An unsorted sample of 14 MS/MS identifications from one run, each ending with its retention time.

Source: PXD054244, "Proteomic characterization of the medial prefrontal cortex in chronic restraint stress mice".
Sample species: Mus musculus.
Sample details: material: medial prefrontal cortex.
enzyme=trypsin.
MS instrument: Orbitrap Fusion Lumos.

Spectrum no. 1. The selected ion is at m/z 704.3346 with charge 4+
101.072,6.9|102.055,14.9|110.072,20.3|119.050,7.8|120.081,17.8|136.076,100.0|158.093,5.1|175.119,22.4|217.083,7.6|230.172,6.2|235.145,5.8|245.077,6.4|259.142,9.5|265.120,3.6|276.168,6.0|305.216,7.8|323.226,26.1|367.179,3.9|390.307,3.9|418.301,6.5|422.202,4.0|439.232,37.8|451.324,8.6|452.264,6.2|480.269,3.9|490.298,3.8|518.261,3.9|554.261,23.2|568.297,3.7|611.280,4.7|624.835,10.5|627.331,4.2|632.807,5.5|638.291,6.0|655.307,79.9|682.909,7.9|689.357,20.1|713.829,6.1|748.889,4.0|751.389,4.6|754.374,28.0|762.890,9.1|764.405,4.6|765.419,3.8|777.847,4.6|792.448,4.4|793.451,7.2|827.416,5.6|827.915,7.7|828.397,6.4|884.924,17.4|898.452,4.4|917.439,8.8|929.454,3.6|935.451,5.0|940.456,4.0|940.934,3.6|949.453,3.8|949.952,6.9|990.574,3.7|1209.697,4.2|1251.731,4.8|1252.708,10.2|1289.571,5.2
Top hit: (tmtpro)-ITQHFSTEEFEDEYVTDYTR - 99%
Fragment assignments:
175.119 y1
276.168 y2
439.232 y3
554.261 y4
655.307 y5
754.374 y6
917.439 y7
418.301 b1
624.835 b8^2
689.357 b9^2
762.890 b10^2
827.416 b11^2
884.924 b12^2
949.453 b13^2
158.093 y1-NH3
259.142 y2-NH3
422.202 y3-NH3
940.934 b13-NH3^2
390.307 a1
217.083 int(TD)
245.077 int(ED)
265.120 int(YT)
101.072 Q immonium
102.055 E immonium
110.072 H immonium
120.081 F immonium
136.076 Y immonium
305.216 intact tag
827.915 b11^2 isotope
949.952 b13^2 isotope
RT: 35.5 min

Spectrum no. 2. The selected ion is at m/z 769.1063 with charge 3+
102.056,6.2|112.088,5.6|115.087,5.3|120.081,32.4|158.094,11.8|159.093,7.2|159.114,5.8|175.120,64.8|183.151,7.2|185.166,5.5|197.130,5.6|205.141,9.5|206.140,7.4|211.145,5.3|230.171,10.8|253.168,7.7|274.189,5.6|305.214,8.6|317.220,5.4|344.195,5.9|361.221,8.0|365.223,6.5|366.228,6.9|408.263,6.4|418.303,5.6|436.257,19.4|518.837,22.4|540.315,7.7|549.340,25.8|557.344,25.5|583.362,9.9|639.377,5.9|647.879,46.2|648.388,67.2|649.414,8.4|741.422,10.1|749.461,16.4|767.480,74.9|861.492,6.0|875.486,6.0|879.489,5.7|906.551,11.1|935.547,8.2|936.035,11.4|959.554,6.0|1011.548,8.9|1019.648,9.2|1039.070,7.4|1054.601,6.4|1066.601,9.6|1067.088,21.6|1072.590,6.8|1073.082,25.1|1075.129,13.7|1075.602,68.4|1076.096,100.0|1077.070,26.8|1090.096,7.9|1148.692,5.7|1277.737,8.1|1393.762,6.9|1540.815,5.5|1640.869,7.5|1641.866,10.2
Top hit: (tmtpro)-MLVTFDEELRPLPVSVR - 99%
Fragment assignments:
175.120 y1
274.189 y2
361.221 y3
557.344 y5
767.480 y7
518.837 y9^2
583.362 y10^2
647.879 y11^2
436.257 b1
549.340 b2
749.461 b4
1011.548 b6
158.094 y1-NH3
344.195 y3-NH3
540.315 y5-NH3
906.551 y8-NH3
1019.648 y9-NH3
1148.692 y10-NH3
1277.737 y11-NH3
1640.869 y14-NH3
408.263 a1
183.151 int(PL-CO)
197.130 int(PV)
211.145 int(PL)
102.056 E immonium
112.088 R-NH3 immonium
120.081 F immonium
305.214 intact tag
1641.866 y14-NH3 isotope
RT: 52.4 min

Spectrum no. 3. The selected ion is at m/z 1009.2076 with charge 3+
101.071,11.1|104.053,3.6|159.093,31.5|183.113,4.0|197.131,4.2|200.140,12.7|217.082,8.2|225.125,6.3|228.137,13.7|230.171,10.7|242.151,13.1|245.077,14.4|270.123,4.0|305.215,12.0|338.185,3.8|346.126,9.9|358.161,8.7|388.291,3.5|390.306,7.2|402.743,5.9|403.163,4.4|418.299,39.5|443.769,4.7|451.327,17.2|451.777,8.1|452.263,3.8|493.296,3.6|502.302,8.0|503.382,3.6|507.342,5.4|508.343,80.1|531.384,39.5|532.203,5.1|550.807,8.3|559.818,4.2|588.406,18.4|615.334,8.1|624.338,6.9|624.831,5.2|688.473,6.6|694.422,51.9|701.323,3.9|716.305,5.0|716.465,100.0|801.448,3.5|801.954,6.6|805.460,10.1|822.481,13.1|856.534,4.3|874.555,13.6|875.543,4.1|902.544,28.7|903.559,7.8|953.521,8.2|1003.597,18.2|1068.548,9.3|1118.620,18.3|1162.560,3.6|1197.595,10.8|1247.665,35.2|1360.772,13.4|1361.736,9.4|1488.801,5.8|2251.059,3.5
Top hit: (tmtpro)-LIGQWTDELQLNIEDMQWGK(tmtpro) - 99%
Fragment assignments:
508.343 y2
694.422 y3
822.481 y4
953.521 y5
1068.548 y6
1197.595 y7
418.299 b1
531.384 b2
588.406 b3
716.465 b4
902.544 b5
1003.597 b6
1118.620 b7
1247.665 b8
1488.801 b10
805.460 y4-NH3
390.306 a1
688.473 a4
874.555 a5
200.140 int(LN-CO)
217.082 int(TD)
228.137 int(LN)
242.151 int(LQ)
245.077 int(DE)
346.126 int(TDE)
358.161 int(DEL)
403.163 int(WTD)
532.203 int(WTDE)
101.071 Q immonium
104.053 M immonium
159.093 W immonium
305.215 intact tag
RT: 60.3 min

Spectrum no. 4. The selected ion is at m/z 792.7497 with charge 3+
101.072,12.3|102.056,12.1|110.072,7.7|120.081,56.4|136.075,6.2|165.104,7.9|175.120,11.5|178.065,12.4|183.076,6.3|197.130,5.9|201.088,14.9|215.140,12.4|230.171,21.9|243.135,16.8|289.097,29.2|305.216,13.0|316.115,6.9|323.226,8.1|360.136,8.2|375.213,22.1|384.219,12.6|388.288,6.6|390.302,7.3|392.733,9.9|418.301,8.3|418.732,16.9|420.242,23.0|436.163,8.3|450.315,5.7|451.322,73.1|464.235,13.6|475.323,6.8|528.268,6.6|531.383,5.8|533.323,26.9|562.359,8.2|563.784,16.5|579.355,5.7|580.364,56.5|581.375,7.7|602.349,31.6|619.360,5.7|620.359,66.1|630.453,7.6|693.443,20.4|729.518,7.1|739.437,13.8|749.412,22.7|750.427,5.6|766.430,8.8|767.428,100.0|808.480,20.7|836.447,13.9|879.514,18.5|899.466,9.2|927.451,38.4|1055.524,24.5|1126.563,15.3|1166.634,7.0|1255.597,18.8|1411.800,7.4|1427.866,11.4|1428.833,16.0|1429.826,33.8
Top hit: (tmtpro)-DLSFC(cam)QAELEADLEK(tmtpro) - 99%
Fragment assignments:
451.322 y1
580.364 y2
693.443 y3
808.480 y4
879.514 y5
420.242 b1
533.323 b2
620.359 b3
767.428 b4
927.451 b5
1055.524 b6
1126.563 b7
1255.597 b8
562.359 y2-H2O
602.349 b3-H2O
749.412 b4-H2O
739.437 a4
899.466 a5
183.076 int(AE-H2O)
201.088 int(AE)
215.140 int(EL-CO)
243.135 int(EL)
289.097 int(C(cam)Q)
316.115 int(EAD)
360.136 int(C(cam)QA)
436.163 int(FC(cam)Q)
101.072 Q immonium
102.056 E immonium
120.081 F immonium
305.216 intact tag
RT: 50.7 min

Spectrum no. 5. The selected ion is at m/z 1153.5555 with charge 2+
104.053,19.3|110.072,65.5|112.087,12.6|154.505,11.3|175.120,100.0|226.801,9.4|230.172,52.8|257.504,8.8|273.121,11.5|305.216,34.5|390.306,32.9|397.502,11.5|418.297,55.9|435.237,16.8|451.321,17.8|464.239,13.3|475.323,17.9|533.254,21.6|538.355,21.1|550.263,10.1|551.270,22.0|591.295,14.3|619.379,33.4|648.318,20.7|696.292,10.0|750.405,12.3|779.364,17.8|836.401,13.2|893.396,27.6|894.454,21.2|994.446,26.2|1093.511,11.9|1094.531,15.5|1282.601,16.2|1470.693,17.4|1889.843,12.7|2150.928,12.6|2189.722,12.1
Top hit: (tmtpro)-LGGSMSGMSTVTGGMGMGLDR - 99%
Fragment assignments:
175.120 y1
591.295 y5
648.318 y6
779.364 y7
893.396 y9
994.446 y10
1093.511 y11
418.297 b1
475.323 b2
619.379 b4
750.405 b5
894.454 b7
273.121 y2-NH3
1094.531 b9-H2O
390.306 a1
104.053 M immonium
112.087 R-NH3 immonium
305.216 intact tag
RT: 46.9 min

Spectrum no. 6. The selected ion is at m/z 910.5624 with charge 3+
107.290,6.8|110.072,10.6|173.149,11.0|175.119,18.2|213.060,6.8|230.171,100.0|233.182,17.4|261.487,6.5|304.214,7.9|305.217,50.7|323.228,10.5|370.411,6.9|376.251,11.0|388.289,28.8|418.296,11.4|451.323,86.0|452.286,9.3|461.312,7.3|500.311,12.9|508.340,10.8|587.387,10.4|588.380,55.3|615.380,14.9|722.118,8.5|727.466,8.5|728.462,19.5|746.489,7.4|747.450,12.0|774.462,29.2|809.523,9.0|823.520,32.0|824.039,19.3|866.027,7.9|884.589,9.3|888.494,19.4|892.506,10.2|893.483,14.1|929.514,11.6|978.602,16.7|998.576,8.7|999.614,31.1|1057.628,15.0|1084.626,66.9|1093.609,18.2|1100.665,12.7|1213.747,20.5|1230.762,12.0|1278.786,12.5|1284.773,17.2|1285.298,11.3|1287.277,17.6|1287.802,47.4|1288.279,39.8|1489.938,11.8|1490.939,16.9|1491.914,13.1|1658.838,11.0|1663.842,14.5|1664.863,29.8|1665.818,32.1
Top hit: (tmtpro)-FK(tmtpro)DTIK(tmtpro)PVNWHK(tmtpro) - 99%
Fragment assignments:
451.323 y1
588.380 y2
774.462 y3
888.494 y4
1084.626 y6
866.027 y9^2
452.286 b1
884.589 b2
999.614 b3
500.311 b3^2
1100.665 b4
1213.747 b5
823.520 b6^2
978.602 b9^2
110.072 H immonium
305.217 intact tag
RT: 34.6 min

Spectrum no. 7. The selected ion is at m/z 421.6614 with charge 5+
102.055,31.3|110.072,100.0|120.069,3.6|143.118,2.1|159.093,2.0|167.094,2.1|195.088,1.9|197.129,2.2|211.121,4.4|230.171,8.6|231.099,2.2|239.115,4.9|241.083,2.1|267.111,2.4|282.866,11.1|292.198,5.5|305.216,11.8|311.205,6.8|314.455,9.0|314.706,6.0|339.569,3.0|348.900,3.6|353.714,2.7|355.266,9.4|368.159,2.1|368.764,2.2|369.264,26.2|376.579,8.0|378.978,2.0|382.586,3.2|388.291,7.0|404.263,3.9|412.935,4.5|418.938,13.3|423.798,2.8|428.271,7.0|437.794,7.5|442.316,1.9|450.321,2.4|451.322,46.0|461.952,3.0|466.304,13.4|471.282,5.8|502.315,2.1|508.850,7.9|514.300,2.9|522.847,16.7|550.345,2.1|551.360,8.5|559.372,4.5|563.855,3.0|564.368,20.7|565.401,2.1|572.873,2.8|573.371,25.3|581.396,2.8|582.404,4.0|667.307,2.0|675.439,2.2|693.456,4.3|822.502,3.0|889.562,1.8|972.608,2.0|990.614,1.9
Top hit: (tmtpro)-K(tmtpro)HGLTHEELK(tmtpro) - 99%
Fragment assignments:
451.322 y1
693.456 y3
822.502 y4
369.264 b1^2
437.794 b2^2
292.198 b2^3
466.304 b3^2
311.205 b3^3
522.847 b4^2
348.900 b4^3
573.371 b5^2
382.586 b5^3
428.271 b6^3
471.282 b7^3
514.300 b8^3
675.439 y3-H2O
564.368 b5-H2O^2
167.094 int(HG-CO)
195.088 int(HG)
211.121 int(TH-CO)
239.115 int(TH)
267.111 int(HE)
368.159 int(THE)
102.055 E immonium
110.072 H immonium
305.216 intact tag
RT: 22.1 min

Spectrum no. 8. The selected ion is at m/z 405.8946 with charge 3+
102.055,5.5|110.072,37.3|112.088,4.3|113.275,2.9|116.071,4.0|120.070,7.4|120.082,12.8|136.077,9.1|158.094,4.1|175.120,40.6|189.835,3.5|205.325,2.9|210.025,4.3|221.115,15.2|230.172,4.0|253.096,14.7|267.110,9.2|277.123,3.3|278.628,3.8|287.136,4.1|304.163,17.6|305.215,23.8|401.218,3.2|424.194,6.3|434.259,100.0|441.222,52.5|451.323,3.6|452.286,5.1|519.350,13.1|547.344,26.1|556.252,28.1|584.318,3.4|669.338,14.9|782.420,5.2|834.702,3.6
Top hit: (tmtpro)-EILDHER - 99%
Fragment assignments:
175.120 y1
304.163 y2
441.222 y3
221.115 y3^2
556.252 y4
278.628 y4^2
669.338 y5
782.420 y6
434.259 b1
547.344 b2
158.094 y1-NH3
287.136 y2-NH3
424.194 y3-NH3
519.350 a2
253.096 int(DH)
267.110 int(HE)
102.055 E immonium
110.072 H immonium
112.088 R-NH3 immonium
305.215 intact tag
RT: 23.1 min

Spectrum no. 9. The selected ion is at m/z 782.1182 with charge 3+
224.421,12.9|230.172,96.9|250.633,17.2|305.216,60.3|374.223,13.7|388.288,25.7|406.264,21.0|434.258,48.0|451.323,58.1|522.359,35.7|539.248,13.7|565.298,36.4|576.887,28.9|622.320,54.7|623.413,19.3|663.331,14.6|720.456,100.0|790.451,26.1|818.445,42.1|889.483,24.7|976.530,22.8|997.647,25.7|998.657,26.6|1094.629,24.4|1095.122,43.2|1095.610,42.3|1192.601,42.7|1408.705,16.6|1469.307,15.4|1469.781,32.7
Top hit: (tmtpro)-EMGPVASTDK(tmtpro)PTAK(tmtpro) - 99%
Fragment assignments:
451.323 y1
522.359 y2
623.413 y3
720.456 y4
576.887 y5^2
434.258 b1
565.298 b2
622.320 b3
818.445 b5
889.483 b6
976.530 b7
1192.601 b9
406.264 a1
790.451 a5
305.216 intact tag
RT: 27.9 min

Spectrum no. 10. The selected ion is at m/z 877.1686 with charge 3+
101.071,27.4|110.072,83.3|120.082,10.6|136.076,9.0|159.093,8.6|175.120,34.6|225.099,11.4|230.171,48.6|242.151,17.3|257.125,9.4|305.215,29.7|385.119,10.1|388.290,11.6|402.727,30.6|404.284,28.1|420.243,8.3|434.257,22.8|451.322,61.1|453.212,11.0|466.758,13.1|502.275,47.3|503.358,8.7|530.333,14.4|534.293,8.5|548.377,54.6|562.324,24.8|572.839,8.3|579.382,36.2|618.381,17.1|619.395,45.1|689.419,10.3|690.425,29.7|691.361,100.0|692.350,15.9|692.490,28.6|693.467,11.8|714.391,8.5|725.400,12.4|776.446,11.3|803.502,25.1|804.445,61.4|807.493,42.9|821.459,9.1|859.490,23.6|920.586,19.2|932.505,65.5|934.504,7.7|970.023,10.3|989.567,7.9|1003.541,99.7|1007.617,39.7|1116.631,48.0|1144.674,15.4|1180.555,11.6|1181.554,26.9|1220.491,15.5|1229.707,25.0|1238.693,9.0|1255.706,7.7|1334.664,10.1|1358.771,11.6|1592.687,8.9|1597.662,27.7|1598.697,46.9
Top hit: (tmtpro)-EQELQAIIQQHSIDLQK(tmtpro) - 99%
Fragment assignments:
451.322 y1
579.382 y2
807.493 y4
920.586 y5
1007.617 y6
1144.674 y7
572.839 y7^2
434.257 b1
562.324 b2
691.361 b3
804.445 b4
932.505 b5
1003.541 b6
1116.631 b7
1229.707 b8
1255.706 y8-NH3
776.446 a4
225.099 int(HS)
242.151 int(LQ)
257.125 int(QQ)
453.212 int(HSID)
101.071 Q immonium
110.072 H immonium
305.215 intact tag
RT: 48.5 min

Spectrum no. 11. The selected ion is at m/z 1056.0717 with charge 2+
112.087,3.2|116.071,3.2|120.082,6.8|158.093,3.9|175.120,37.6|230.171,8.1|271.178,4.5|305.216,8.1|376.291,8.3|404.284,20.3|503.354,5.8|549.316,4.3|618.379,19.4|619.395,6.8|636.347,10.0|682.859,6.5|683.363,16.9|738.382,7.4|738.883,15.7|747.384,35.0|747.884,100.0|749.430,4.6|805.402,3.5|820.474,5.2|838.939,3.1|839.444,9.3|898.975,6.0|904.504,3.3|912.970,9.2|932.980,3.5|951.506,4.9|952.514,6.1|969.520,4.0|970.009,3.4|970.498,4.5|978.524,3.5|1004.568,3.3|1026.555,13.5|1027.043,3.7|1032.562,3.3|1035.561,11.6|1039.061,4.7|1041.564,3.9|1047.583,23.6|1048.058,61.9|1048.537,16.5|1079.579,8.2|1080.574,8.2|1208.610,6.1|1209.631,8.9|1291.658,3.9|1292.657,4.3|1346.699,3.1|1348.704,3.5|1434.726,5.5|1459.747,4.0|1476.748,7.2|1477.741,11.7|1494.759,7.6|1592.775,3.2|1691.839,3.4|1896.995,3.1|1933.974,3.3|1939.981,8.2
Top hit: (tmtpro)-VVDEREQMAISGGFIR - 99%
Fragment assignments:
175.120 y1
549.316 y5
636.347 y6
749.430 y7
820.474 y8
951.506 y9
1079.579 y10
1208.610 y11
682.859 y12^2
747.384 y13^2
404.284 b1
503.354 b2
618.379 b3
1032.562 b6
1291.658 b8
738.382 b10^2
838.939 b13^2
158.093 y1-NH3
271.178 y2-NH3
1346.699 y12-H2O
1476.748 y13-NH3
376.291 a1
1004.568 a6
112.087 R-NH3 immonium
120.082 F immonium
305.216 intact tag
1080.574 y10 isotope
1292.657 b8 isotope
1477.741 y13-NH3 isotope
RT: 39.7 min

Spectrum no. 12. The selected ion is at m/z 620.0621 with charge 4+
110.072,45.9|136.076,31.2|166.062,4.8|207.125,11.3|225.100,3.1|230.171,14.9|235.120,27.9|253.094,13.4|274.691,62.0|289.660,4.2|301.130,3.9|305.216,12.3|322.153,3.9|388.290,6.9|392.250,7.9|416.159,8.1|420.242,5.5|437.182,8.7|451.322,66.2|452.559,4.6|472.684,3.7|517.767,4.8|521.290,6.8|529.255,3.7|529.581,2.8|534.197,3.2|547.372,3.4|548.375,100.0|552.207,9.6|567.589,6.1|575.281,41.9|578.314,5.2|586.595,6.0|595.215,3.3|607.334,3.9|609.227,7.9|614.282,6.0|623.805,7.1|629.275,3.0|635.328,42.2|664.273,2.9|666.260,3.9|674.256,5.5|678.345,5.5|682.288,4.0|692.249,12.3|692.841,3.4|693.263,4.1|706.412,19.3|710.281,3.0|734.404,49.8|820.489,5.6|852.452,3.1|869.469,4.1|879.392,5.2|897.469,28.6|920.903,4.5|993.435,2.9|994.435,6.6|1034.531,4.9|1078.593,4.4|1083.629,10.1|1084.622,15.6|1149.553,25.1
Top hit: (tmtpro)-SEGGVYHDPHSDDGTAPK(tmtpro) - 99%
Fragment assignments:
451.322 y1
548.375 y2
274.691 y2^2
392.250 b1
521.290 b2
578.314 b3
734.404 b5
897.469 b6
1034.531 b7
517.767 b7^2
1149.553 b8
575.281 b8^2
623.805 b9^2
567.589 b13^3
879.392 b14^2
586.595 b14^3
920.903 b15-H2O^2
706.412 a5
869.469 a6
207.125 int(PH-CO)
225.100 int(HS)
235.120 int(PH)
253.094 int(HD)
301.130 int(YH)
322.153 int(PHS)
416.159 int(YHD)
437.182 int(DPHS)
552.207 int(PHSDD)
609.227 int(PHSDDG)
110.072 H immonium
136.076 Y immonium
305.216 intact tag
RT: 21.1 min

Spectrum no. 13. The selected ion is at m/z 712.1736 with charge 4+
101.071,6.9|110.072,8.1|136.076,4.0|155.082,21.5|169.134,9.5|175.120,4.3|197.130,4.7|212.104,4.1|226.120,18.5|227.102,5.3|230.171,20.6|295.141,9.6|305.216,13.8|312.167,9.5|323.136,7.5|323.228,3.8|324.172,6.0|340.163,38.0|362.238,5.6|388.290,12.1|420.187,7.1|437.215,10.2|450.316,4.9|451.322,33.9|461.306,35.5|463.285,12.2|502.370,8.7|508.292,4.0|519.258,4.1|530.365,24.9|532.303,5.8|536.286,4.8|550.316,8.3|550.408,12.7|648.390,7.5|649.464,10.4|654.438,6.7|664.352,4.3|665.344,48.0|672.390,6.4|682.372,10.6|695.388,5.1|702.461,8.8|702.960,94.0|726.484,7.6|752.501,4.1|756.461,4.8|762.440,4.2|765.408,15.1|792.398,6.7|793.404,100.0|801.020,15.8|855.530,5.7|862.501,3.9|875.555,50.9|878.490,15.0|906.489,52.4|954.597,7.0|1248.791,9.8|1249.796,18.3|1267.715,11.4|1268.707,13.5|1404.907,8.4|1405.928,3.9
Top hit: (tmtpro)-GTSDQLPGANPVPK(tmtpro)PEVVK(tmtpro) - 99%
Fragment assignments:
451.322 y1
649.464 y3
875.555 y5
654.438 y6^2
1404.907 y7
702.960 y7^2
752.501 y8^2
801.020 y9^2
362.238 b1
463.285 b2
550.316 b3
665.344 b4
793.404 b5
906.489 b6
532.303 b3-H2O
765.408 a5
878.490 a6
155.082 int(PG)
169.134 int(PV-CO)
197.130 int(PV)
212.104 int(NP)
226.120 int(PGA)
227.102 int(PE)
340.163 int(PGAN)
437.215 int(PGANP)
502.370 int(PK(tmtpro)-CO)
530.365 int(PK(tmtpro))
536.286 int(PGANPV)
726.484 int(PVPK(tmtpro))
756.461 int(PK(tmtpro)PE)
855.530 int(PK(tmtpro)PEV)
954.597 int(PK(tmtpro)PEVV)
101.071 Q immonium
305.216 intact tag
RT: 34.3 min

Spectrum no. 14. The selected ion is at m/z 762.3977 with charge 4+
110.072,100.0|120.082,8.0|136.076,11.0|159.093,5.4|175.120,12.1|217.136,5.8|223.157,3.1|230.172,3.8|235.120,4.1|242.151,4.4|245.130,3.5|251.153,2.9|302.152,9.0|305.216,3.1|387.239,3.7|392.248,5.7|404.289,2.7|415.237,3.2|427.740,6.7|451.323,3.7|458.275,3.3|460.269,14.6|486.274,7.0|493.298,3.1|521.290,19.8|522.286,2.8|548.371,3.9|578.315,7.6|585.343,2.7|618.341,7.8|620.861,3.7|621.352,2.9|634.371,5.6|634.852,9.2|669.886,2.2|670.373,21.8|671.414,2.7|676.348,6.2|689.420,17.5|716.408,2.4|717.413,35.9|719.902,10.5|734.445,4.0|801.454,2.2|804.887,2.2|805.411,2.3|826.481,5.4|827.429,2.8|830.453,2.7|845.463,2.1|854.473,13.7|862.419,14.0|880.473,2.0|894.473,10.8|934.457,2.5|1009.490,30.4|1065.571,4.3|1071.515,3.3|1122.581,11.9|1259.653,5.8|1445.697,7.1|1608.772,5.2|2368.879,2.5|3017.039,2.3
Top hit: (tmtpro)-SEPVHPFGLAVYGEHIFWTDWVR - 99%
Fragment assignments:
175.120 y1
460.269 y3
676.348 y5
862.419 y6
1009.490 y7
1122.581 y8
1259.653 y9
1445.697 y11
1608.772 y12
804.887 y12^2
392.248 b1
521.290 b2
618.341 b3
717.413 b4
854.473 b5
427.740 b5^2
578.315 b8^2
634.852 b9^2
670.373 b10^2
719.902 b11^2
894.473 b14^2
493.298 a2
689.420 a4
826.481 a5
217.136 int(PF-CO)
223.157 int(HI-CO)
235.120 int(HP)
242.151 int(GLA)
245.130 int(PF)
251.153 int(HI)
302.152 int(PFG)
415.237 int(PFGL)
486.274 int(PFGLA)
585.343 int(PFGLAV)
110.072 H immonium
120.082 F immonium
136.076 Y immonium
159.093 W immonium
305.216 intact tag
RT: 57.5 min